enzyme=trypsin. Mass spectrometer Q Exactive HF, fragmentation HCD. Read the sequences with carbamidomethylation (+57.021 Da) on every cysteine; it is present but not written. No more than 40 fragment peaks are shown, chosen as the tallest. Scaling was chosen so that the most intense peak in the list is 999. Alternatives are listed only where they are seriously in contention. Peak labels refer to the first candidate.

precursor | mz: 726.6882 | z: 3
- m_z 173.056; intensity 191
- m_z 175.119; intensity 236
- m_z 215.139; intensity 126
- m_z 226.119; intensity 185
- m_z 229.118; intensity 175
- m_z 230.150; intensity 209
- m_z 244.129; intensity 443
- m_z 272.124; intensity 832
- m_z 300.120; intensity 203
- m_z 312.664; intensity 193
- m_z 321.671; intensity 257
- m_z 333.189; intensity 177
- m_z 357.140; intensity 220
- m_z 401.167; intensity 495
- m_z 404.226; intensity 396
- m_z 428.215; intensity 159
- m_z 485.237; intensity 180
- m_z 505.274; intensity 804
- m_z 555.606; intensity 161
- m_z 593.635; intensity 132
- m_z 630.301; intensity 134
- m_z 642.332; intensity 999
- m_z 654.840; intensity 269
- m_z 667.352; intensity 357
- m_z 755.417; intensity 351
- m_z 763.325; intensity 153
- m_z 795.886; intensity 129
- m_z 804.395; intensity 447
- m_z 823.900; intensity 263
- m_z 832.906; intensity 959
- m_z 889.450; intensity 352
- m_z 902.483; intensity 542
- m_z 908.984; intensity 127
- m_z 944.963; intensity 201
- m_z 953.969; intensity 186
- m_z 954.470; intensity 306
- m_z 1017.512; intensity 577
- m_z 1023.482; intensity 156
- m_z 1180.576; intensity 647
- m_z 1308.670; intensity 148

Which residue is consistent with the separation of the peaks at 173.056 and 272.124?
For a gap of 99.068, the match is valine (V), with residue mass 99.068.

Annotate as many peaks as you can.
| m/z | ion |
|---|---|
| 175.119 | y1 |
| 333.189 | y3 |
| 404.226 | y4 |
| 505.274 | y5 |
| 642.332 | y6 |
| 321.671 | y6(2+) |
| 755.417 | y7 |
| 902.483 | y8 |
| 1017.512 | y9 |
| 1180.576 | y10 |
| 1308.670 | y11 |
| 654.840 | y11(2+) |
| 804.395 | y14(2+) |
| 832.906 | y15(2+) |
| 889.450 | y16(2+) |
| 953.969 | y17(2+) |
| 173.056 | b2 |
| 272.124 | b3 |
| 401.167 | b4 |
| 312.664 | y6-H2O(2+) |
| 795.886 | y14-NH3(2+) |
| 823.900 | y15-H2O(2+) |
| 944.963 | y17-H2O(2+) |
| 244.129 | a3 |
| 229.118 | int(VE) |
| 300.120 | int(PSD) |
| 357.140 | int(GPSD) |
| 428.215 | int(PSDK) |
| 954.470 | y17(2+) isotope |

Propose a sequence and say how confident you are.
DGVELGPSDKYDFLHTAGTR (very strong)

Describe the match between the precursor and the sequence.
Calculation gives m/z 726.6869, hence an error of +1.8 ppm.